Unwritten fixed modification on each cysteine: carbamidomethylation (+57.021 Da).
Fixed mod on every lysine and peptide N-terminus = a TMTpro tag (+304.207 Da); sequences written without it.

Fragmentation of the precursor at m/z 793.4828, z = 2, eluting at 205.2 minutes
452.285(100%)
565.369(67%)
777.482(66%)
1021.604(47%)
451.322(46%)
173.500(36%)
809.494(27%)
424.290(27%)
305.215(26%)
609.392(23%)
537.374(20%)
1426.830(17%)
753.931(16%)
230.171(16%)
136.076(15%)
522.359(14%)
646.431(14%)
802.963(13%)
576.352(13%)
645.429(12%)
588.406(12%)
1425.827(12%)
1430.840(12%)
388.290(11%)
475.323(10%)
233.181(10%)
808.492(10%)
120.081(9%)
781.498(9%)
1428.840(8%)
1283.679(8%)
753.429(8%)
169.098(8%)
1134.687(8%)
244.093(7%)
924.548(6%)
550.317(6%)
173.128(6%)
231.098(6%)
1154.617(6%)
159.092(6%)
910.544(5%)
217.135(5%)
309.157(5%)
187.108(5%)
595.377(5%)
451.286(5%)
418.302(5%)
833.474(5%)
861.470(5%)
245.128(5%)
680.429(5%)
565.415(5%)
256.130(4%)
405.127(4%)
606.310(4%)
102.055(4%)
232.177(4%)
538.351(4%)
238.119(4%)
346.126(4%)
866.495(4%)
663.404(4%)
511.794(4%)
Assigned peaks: 120.081 = imm F, 169.098 = internal-PA, 217.135 = internal-PF-CO, 238.119 = internal-PAS-H2O, 245.128 = internal-PF, 256.130 = internal-PAS, 305.215 = cleaved tag, 424.290 = a1, 451.322 = y1, 452.285 = b1, 522.359 = y2, 537.374 = a2, 565.369 = b2, 609.392 = y3, 663.404 = y4-NH3, 680.429 = y4, 777.482 = y5, 781.498 = a4, 809.494 = b4, 924.548 = y6, 1021.604 = y7, 1134.687 = y8
Peptide: FIPFPASAK [0.99]
Molecular formula: C65[13C]14H122N12[15N]4O17
Monoisotopic mass: 1584.9525 Da
Precursor error: -0.9 ppm
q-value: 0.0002
Species: Mus musculus

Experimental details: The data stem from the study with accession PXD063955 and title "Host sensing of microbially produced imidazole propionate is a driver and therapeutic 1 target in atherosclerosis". Sample from Mus musculus. Digestion enzyme: trypsin. Acquired on Orbitrap Fusion with HCD.